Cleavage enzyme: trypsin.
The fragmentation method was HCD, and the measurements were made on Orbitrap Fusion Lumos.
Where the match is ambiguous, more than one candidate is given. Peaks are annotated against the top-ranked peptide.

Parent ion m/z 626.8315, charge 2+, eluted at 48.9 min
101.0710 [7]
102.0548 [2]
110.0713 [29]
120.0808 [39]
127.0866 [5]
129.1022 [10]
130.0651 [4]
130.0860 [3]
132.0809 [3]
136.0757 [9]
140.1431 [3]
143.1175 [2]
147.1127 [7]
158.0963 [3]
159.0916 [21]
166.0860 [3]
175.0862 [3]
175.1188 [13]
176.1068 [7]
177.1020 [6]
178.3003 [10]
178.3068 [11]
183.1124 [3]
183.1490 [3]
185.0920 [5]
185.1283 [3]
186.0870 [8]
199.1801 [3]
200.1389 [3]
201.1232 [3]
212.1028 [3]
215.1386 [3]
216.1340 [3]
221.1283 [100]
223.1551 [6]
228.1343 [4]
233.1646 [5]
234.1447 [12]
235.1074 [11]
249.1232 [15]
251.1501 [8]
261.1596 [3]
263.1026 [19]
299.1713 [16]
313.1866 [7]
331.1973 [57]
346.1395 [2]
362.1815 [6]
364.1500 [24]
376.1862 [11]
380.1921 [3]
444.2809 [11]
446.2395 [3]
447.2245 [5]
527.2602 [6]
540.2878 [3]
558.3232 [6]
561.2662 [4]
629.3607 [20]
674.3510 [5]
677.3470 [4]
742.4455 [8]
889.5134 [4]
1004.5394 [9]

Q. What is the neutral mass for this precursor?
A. 1251.648 Da, found by subtracting 1.00728 from the m/z and multiplying the difference by 2.

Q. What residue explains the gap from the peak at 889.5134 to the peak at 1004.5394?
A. Between the peaks lies a gap of 115.0260, matching aspartate (D), for which the residue mass is 115.0269.

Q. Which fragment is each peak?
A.
147.1127: y1 +K
234.1447: y2 +S
331.1973: y3 +P
444.2809: y4 +L
558.3232: y5 +N
629.3607: y6 +A
742.4455: y7 +I
889.5134: y8 +F
1004.5394: y9 +D
249.1232: b2 +TF
364.1500: b3 +D
129.1022: y1-18
130.0860: y1-17
216.1340: y2-18
313.1866: y3-18
346.1395: b3-18
221.1283: a2
185.0920: internal PS
185.1283: internal IA
186.0870: internal AN
200.1389: internal NL-28
228.1343: internal NL
233.1646: internal FI-28
235.1074: internal FD-28
261.1596: internal FI
263.1026: internal FD
299.1713: internal IAN
376.1862: internal DFI
446.2395: internal FIAN
447.2245: internal DFIA
120.0808: Imm-F

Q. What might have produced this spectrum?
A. TFDFIANLPSK (99%)

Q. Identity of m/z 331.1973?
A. m/z 331.1973 represents y3, namely the last 3 residues (PSK), charge 1+.

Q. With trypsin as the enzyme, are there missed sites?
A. Missed cleavages: none.